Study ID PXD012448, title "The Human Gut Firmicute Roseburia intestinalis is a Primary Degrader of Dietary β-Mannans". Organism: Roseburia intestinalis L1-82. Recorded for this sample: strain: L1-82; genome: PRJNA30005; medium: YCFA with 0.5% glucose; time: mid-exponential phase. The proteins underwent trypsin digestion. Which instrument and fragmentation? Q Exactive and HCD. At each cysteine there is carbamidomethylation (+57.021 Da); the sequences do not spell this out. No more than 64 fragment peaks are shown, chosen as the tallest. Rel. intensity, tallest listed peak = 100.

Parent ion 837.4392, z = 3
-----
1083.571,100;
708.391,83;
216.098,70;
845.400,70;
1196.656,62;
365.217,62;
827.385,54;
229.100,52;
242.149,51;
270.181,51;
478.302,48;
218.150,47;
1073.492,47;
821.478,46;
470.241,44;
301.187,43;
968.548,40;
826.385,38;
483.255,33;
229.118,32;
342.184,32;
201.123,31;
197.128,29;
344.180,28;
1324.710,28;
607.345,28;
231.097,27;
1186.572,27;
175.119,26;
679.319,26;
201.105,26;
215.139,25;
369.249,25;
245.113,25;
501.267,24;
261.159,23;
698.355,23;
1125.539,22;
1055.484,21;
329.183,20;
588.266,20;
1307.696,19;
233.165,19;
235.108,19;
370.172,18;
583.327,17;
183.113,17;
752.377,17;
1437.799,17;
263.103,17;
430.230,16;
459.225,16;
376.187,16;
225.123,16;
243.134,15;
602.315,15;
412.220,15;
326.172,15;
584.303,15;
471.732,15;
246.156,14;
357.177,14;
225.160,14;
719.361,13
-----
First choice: TGGITATGGEPMLQIDFLTELFAK, probability 99%
PTMs: none
Formula: C113H180N26O36S
Mass error: +7.3 ppm
Intensity explained: 83%
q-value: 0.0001
Protein match: Pyruvate formate-lyase-activating enzyme (pflA, C7G8P0)
Species: Roseburia intestinalis
Fragment assignments: 183.113: y3^2+; 197.128: internal-IT-H2O; 201.105: internal-PM-CO; 201.123: y2-NH3; 215.139: internal-IT; 216.098: b3; 218.150: y2; 225.123: internal-EL-H2O; 229.100: internal-PM; 229.118: internal-ID; 231.097: internal-TE; 233.165: internal-FL-CO; 235.108: internal-DF-CO; 242.149: internal-LQ; 243.134: internal-EL; 261.159: internal-FL; 263.103: internal-DF; 301.187: a4; 326.172: internal-LTE-H2O; 329.183: b4; 342.184: internal-PML; 344.180: internal-LTE; 357.177: internal-QID; 365.217: y3; 376.187: internal-IDF; 412.220: b5-H2O; 430.230: b5; 470.241: internal-PMLQ; 478.302: y4; 483.255: b6-H2O; 501.267: b6; 583.327: internal-PMLQI; 584.303: b7-H2O; 602.315: b7; 607.345: y5; 698.355: internal-PMLQID; 708.391: y6; 821.478: y7; 827.385: b10-H2O; 845.400: b10; 968.548: y8; 1055.484: b12-H2O; 1073.492: b12; 1083.571: y9; 1186.572: b13; 1196.656: y10; 1307.696: y11-NH3; 1324.710: y11; 1437.799: y12